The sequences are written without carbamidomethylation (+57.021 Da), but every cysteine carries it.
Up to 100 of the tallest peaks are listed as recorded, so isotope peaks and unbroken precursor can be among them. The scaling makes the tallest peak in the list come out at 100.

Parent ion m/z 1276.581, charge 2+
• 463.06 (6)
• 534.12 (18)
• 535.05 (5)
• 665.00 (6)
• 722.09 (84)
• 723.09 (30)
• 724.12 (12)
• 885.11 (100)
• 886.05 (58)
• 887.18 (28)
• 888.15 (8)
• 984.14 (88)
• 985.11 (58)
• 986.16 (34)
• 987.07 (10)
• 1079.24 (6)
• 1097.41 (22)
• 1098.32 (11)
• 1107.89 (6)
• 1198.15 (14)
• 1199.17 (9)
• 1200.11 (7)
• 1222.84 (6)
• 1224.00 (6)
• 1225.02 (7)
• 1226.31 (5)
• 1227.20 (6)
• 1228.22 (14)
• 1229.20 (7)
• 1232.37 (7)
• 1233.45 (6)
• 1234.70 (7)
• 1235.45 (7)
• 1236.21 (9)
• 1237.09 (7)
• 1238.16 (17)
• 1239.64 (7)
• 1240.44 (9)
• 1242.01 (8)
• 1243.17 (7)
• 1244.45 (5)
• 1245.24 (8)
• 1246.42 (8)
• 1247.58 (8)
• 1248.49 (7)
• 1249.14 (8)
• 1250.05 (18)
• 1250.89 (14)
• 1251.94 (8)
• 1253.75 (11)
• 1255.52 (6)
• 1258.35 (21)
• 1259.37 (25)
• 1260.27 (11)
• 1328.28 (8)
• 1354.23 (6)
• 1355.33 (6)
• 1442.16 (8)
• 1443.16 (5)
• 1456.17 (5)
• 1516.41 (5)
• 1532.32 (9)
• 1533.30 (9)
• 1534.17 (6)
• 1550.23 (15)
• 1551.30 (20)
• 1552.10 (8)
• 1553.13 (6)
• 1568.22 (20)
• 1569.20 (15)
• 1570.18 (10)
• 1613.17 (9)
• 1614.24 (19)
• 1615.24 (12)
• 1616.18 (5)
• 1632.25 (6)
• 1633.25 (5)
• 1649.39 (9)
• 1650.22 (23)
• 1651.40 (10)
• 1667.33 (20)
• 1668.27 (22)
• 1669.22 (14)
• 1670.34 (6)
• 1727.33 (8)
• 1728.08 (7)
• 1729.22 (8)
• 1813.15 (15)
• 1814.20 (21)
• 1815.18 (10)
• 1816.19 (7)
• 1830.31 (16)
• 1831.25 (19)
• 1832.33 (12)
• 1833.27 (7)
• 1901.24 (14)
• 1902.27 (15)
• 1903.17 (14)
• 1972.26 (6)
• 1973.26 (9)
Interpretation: FATFIASSNGNDETIVYGMAQCR
ID confidence: secure
Molecular formula: C109H166N30O37S2
Calculated mass: 2551.1472 Da
Cleavages seen: 7 of 22
Precursor neutral mass: 2551.147 Da
Stretches of unproven order: F1-T14, Q21-R23
Peaks accounted for: 463.06 y(3) | 534.12 y(4) | 535.05 y(4) 13C | 665.00 y(5) | 722.09 y(6) | 723.09 y(6) 13C | 885.11 y(7) | 886.05 y(7) 13C | 984.14 y(8) | 985.11 y(8) 13C | 1097.41 y(9) | 1098.32 y(9) 13C

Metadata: Peptides were produced with trypsin as the protease. MS/MS fragmentation: CID. Fragment tolerance: 0.5 m/z.